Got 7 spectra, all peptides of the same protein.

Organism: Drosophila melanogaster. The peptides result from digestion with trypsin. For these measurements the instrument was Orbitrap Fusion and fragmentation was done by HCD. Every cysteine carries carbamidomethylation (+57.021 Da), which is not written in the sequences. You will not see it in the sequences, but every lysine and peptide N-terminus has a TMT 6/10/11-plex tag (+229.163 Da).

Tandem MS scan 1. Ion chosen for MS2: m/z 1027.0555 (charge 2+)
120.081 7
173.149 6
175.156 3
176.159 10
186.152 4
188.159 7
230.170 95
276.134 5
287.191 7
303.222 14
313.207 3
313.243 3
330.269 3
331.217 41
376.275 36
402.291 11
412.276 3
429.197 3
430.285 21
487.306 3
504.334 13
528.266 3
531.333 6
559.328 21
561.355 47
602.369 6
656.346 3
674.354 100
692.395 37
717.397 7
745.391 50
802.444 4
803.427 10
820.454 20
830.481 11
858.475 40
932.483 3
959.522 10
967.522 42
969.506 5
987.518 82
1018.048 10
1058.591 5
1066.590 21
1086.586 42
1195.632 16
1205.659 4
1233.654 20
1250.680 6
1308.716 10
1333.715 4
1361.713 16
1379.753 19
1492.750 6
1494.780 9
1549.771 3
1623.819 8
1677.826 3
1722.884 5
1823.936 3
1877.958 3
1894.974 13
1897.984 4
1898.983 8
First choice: TVEDALEVFQMGQK - 99%
Peak assignments: F immonium 120.081, tag ion 230.170, internal FQ 276.134, a1 303.222, b1 331.217, y1 376.275, a2 402.291, b2-H2O 412.276, internal EDAL 429.197, b2 430.285, y2-NH3 487.306, y2 504.334, a3 531.333, b3 559.328, y3 561.355, b4-H2O 656.346, b4 674.354, y4 692.395, a5 717.397, b5 745.391, y5-NH3 803.427, y5 820.454, a6 830.481, b6 858.475, a7 959.522, y6 967.522, b7-H2O 969.506, b7 987.518, prec-H2O++ 1018.048, a8 1058.591, y7 1066.590, b8 1086.586, y8 1195.632, a9 1205.659, b9 1233.654, y9 1308.716, a10 1333.715, b10 1361.713, y10 1379.753, b11 1492.750, y11 1494.780, b12 1549.771, y12 1623.819, b13 1677.826, y13 1722.884

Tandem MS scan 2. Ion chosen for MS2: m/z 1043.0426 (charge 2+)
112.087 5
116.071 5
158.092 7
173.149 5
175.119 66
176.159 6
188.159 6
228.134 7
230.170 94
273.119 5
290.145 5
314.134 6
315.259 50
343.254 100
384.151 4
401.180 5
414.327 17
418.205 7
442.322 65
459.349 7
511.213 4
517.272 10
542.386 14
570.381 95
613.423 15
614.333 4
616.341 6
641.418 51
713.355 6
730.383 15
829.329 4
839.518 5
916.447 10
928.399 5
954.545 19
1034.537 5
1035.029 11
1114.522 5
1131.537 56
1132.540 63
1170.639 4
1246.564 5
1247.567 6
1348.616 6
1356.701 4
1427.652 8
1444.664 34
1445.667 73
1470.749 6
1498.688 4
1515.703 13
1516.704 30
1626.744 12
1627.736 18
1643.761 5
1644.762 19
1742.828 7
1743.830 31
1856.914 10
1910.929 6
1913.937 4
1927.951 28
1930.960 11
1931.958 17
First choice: LVQAPTDSQGENVVQDR - 99%
Peak assignments: R-NH3 immonium 112.087, y1-NH3 158.092, y1 175.119, internal VQ 228.134, tag ion 230.170, y2-NH3 273.119, y2 290.145, internal PTD 314.134, a1 315.259, b1 343.254, y3-NH3 401.180, a2 414.327, y3 418.205, b2 442.322, y4 517.272, a3 542.386, b3 570.381, a4 613.423, y5 616.341, b4 641.418, y6-NH3 713.355, y6 730.383, b6 839.518, y8 916.447, b7 954.545, prec-NH3++ 1034.537, y10 1131.537, y10 isotope 1132.540, y11 1246.564, y11 isotope 1247.567, y13 1444.664, y14-NH3 1498.688, y14 1515.703, y15-NH3 1626.744, y15-NH3 isotope 1627.736, y15 1643.761, y16 1742.828

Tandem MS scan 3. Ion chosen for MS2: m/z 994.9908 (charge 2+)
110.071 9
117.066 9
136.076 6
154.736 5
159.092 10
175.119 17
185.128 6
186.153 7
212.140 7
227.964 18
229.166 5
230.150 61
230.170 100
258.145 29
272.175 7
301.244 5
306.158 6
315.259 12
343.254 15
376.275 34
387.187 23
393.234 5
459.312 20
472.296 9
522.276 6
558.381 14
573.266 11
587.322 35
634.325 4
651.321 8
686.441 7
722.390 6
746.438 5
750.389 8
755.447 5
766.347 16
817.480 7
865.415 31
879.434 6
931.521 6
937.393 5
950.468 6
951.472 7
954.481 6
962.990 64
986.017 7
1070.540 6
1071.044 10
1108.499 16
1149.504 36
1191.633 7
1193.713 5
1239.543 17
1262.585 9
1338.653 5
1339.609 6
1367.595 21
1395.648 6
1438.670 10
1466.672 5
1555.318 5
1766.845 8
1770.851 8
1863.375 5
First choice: IEDYDENMQVM(+15.99)K - 99%
Peak assignments: Y immonium 136.076, tag ion 230.170, a1 315.259, b1 343.254, y1 376.275, y2-CH4SO 459.312, b2 472.296, y3-CH4SO 558.381, b3 587.322, y4-CH4SO 686.441, a4 722.390, b4 750.389, y5-CH4SO 817.480, b5 865.415, y6-CH4SO 931.521, prec-CH4SO++ 962.990, b7 1108.499, b8 1239.543, y9-CH4SO 1338.653, a9 1339.609, b9 1367.595, a10 1438.670, b10 1466.672

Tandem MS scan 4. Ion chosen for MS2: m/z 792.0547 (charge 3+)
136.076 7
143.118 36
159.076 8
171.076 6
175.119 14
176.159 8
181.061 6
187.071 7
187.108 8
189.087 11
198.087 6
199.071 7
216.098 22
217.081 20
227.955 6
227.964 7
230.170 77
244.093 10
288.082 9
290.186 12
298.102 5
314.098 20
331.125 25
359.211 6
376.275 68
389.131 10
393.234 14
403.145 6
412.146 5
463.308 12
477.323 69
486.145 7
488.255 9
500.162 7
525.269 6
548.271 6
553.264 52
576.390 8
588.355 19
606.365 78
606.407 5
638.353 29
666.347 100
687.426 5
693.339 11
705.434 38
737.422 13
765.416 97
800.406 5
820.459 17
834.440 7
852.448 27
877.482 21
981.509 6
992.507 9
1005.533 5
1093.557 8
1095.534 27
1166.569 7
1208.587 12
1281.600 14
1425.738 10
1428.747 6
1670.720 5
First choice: YCLVSQDADTDGDVETK - 99%
Peak assignments: Y immonium 136.076, internal DA-CO 159.076, internal DA 187.071, internal VS 187.108, internal DT-CO 189.087, internal SQ-H2O 198.087, internal DT-H2O 199.071, internal SQ 216.098, internal DT 217.081, tag ion 230.170, internal QD 244.093, internal DGD 288.082, internal SQD 331.125, y1 376.275, internal DTDG 389.131, b1 393.234, internal DADT 403.145, y2 477.323, a2 525.269, b2 553.264, y3-H2O 588.355, y3 606.365, a3 638.353, b3 666.347, y4-H2O 687.426, y4 705.434, a4 737.422, b4 765.416, y5 820.459, b5-H2O 834.440, b5 852.448, y6 877.482, y7 992.507, y8 1093.557, b7 1095.534, b8 1166.569, y9 1208.587, b9 1281.600

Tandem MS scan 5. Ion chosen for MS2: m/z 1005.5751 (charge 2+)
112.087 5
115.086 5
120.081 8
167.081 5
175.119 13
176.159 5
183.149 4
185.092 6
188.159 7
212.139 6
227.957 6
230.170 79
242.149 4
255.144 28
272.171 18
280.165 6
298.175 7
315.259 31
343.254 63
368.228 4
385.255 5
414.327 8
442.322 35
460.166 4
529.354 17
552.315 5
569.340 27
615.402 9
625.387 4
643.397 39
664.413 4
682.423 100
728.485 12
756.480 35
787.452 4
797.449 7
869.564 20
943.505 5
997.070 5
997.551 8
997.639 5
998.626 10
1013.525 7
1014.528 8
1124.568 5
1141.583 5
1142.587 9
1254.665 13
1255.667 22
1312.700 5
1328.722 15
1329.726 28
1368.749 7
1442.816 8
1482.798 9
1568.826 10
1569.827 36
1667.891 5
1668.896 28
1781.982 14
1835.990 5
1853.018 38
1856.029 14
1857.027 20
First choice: LVSNILQSEDLPSLPR - 99%
Peak assignments: R-NH3 immonium 112.087, internal PS-H2O 167.081, y1 175.119, internal PS 185.092, tag ion 230.170, internal LQ 242.149, y2-NH3 255.144, y2 272.171, internal LPS-H2O 280.165, internal LPS 298.175, a1 315.259, b1 343.254, y3-NH3 368.228, y3 385.255, a2 414.327, b2 442.322, internal QSED 460.166, b3 529.354, y5-NH3 552.315, y5 569.340, a4 615.402, b4-H2O 625.387, b4 643.397, y6-H2O 664.413, y6 682.423, a5 728.485, b5 756.480, y7 797.449, b6 869.564, y9 1013.525, y9 isotope 1014.528, y10 1141.583, y11 1254.665, b10 1328.722, y14 1568.826, y15 1667.891

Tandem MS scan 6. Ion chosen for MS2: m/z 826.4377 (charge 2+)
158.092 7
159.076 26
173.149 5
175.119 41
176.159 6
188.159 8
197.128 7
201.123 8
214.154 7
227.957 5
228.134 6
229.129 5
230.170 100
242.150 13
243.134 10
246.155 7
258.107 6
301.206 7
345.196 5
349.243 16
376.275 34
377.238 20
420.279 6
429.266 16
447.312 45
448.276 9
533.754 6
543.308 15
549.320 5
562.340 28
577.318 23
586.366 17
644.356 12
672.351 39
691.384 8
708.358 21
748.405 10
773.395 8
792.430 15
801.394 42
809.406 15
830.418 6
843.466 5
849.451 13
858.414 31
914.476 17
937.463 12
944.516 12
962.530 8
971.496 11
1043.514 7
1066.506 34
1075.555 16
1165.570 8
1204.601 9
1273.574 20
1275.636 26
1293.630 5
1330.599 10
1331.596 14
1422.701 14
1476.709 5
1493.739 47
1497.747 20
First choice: FAEMTQEVQIAR - 99%
Peak assignments: y1-NH3 158.092, y1 175.119, y2-NH3 229.129, tag ion 230.170, y2 246.155, a1 349.243, b1 377.238, a2 420.279, b2 448.276, a3 549.320, b3 577.318, y5 586.366, b4 708.358, b5 809.406, y7 843.466, b6 937.463, y8 944.516, b7 1066.506, y9 1075.555, b8 1165.570, y10 1204.601, y11 1275.636, b9 1293.630

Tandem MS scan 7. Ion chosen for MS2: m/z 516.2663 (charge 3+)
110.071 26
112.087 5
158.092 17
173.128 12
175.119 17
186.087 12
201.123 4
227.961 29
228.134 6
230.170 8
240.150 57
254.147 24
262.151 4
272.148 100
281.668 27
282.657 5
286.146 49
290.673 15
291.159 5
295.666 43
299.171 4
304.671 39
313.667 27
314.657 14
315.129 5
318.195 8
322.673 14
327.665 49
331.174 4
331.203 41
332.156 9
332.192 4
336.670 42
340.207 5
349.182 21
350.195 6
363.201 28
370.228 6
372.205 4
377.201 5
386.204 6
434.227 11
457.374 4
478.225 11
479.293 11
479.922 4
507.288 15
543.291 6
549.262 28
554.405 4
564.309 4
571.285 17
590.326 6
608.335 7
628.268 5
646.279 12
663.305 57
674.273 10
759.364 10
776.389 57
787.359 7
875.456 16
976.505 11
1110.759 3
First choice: M(+15.99)GHTVLNAESSR - 99%
Peak assignments: H immonium 110.071, R-NH3 immonium 112.087, y1-NH3 158.092, internal TV-CO 173.128, y1 175.119, internal NA 186.087, internal TV 201.123, internal LN 228.134, tag ion 230.170, y2 262.151, b3++ 286.146, internal LNA 299.171, internal NAE 315.129, b4-H2O++ 327.665, y3-H2O 331.174, y6++ 332.156, b4++ 336.670, y3 349.182, b2-CH4SO 370.228, b1 377.201, b5++ 386.204, b2 434.227, y4 478.225, b3-CH4SO 507.288, a3 543.291, y5 549.262, b3 571.285, b4-CH4SO 608.335, y6-NH3 646.279, y6 663.305, y7-NH3 759.364, y7 776.389, y8 875.456, y9 976.505

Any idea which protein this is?
Kinesin-like protein (pav, Q8SXT9).

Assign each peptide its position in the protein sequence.
TVEDALEVFQMGQK (284-297), MGHTVLNAESSR (301-312), LVQAPTDSQGENVVQDR (321-337), IEDYDENMQVMK (433-444), FAEMTQEVQIAR (445-456), LVSNILQSEDLPSLPR (678-693), YCLVSQDADTDGDVETK (792-808).

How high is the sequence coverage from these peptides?
Covered: 100 of 887 residues = 11%.